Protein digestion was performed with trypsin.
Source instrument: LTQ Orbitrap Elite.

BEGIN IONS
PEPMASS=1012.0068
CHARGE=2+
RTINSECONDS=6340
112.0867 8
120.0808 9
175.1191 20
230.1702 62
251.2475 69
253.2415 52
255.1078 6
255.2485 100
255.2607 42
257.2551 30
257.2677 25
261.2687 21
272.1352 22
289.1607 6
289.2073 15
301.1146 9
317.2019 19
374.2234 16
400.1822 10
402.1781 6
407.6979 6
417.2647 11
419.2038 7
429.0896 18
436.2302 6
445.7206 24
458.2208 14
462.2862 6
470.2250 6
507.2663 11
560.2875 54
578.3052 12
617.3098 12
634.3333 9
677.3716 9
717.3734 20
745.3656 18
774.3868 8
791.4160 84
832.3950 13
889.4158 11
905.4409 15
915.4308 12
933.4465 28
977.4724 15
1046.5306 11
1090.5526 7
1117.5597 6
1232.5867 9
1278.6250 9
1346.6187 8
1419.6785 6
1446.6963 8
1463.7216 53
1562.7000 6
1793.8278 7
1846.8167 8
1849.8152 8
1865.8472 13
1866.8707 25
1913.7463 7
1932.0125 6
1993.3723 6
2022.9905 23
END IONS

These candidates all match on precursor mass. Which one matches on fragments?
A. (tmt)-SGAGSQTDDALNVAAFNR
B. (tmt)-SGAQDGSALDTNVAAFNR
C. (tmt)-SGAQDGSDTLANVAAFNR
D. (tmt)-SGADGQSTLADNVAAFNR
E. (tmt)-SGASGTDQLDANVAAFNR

D
The b and y ions that match come to 14 for A, 14 for B, 14 for C, 22 for D and 15 for E.

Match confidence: very high, 99%
What each peak is:
y1: 175.1191
y2: 289.1607
y3: 436.2302
y4: 507.2663
y5: 578.3052
y6: 677.3716
y7: 791.4160
y9: 977.4724
y10: 1090.5526
y12: 1278.6250
y14: 1463.7216
b1: 317.2019
b2: 374.2234
b4: 560.2875
b5: 617.3098
b6: 745.3656
b7: 832.3950
b8: 933.4465
b9: 1046.5306
b10: 1117.5597
b11: 1232.5867
b12: 1346.6187
y2-NH3: 272.1352
y3-NH3: 419.2038
y7-NH3: 774.3868
y8-NH3: 889.4158
y14-NH3: 1446.6963
b8-H2O: 915.4308
a1: 289.2073
a3: 417.2647
a6: 717.3734
precursor: 2022.9905
internal-DGQ: 301.1146
internal-ADNV: 400.1822
R-NH3 immonium: 112.0867
F immonium: 120.0808
tag ion: 230.1702